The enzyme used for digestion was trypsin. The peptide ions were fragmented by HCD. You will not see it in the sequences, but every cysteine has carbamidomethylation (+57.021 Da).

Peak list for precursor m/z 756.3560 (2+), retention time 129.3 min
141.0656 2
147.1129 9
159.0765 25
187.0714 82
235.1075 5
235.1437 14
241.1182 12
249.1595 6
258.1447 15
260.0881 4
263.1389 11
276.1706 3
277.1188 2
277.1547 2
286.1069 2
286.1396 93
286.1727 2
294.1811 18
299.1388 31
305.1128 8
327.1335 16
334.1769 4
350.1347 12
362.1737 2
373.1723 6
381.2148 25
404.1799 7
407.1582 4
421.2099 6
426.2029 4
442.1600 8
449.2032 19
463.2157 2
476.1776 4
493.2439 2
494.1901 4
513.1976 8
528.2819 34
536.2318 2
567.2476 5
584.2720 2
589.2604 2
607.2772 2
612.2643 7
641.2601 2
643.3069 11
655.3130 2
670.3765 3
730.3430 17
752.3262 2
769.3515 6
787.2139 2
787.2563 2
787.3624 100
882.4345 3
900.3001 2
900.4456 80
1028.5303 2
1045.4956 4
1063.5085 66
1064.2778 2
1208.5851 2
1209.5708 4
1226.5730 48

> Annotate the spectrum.
147.1129 (y(1)); 294.1811 (y(2)); 381.2148 (y(3)); 528.2819 (y(4)); 643.3069 (y(5)); 730.3430 (y(6)); 787.3624 (y(7)); 900.4456 (y(8)); 1063.5085 (y(9)); 1226.5730 (y(10)); 187.0714 (b(2)); 286.1396 (b(3)); 449.2032 (b(4)); 612.2643 (b(5)); 276.1706 (y(2)-18); 277.1547 (y(2)-17); 769.3515 (y(7)-18); 882.4345 (y(8)-18); 1045.4956 (y(9)-18); 159.0765 (a(2)); 258.1447 (a(3)); 421.2099 (a(4)); 584.2720 (a(5)); 235.1075 (int(FS)); 235.1437 (int(VY-28)); 260.0881 (int(GSD)); 263.1389 (int(VY)); 299.1388 (int(YY-28)); 327.1335 (int(YY)); 334.1769 (int(AVY)); 350.1347 (int(SDF)); 373.1723 (int(LGSD)); 407.1582 (int(GSDF)); 426.2029 (int(VYY))

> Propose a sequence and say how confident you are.
DAVYYLGSDFSFK
P(correct): 99%
Close rivals: none close

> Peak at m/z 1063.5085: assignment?
Identity of m/z 1063.5085: y(9) - the last 9 residues (YLGSDFSFK), charge 1+.

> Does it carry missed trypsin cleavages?
No, none.